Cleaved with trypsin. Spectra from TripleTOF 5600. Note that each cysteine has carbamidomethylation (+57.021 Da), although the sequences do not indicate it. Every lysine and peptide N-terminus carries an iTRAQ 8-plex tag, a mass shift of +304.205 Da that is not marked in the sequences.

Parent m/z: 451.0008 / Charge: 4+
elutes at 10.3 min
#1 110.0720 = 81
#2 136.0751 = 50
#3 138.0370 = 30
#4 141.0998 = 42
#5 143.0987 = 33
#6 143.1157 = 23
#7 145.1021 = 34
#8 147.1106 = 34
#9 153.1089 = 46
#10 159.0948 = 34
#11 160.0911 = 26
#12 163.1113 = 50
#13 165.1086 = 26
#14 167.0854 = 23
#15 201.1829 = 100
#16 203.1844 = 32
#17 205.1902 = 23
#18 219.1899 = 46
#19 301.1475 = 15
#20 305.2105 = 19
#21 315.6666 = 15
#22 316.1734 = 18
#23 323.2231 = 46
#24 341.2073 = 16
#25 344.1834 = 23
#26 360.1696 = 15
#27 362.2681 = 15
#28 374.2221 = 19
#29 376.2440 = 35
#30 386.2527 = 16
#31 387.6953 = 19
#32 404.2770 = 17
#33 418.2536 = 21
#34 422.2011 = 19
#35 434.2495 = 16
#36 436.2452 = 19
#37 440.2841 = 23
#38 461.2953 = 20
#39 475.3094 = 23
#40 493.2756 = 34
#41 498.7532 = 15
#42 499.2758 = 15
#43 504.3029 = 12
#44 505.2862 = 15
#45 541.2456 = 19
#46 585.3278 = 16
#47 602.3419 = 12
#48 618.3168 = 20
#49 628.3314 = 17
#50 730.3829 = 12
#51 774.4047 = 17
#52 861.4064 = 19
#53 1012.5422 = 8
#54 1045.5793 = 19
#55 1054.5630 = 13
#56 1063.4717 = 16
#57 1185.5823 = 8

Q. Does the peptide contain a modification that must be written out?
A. No modifications to list.

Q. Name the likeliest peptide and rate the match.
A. MGHGSSYGVGLK
Match probability: 95%

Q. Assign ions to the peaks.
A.
436.2452 → b1
493.2756 → b2
315.6666 → b3++
344.1834 → b4++
387.6953 → b5++
861.4064 → b6
541.2456 → b8++
422.2011 → b6-H2O++
1063.4717 → b8-H2O
602.3419 → a3
110.0720 → Imm-H
136.0751 → Imm-Y
305.2105 → intact tag

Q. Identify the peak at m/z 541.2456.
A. m/z 541.2456: b8++, the first 8 residues (MGHGSSYG), charge 2+.

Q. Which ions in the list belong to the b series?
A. b1, b2, b3, b4, b5, b6 and b8.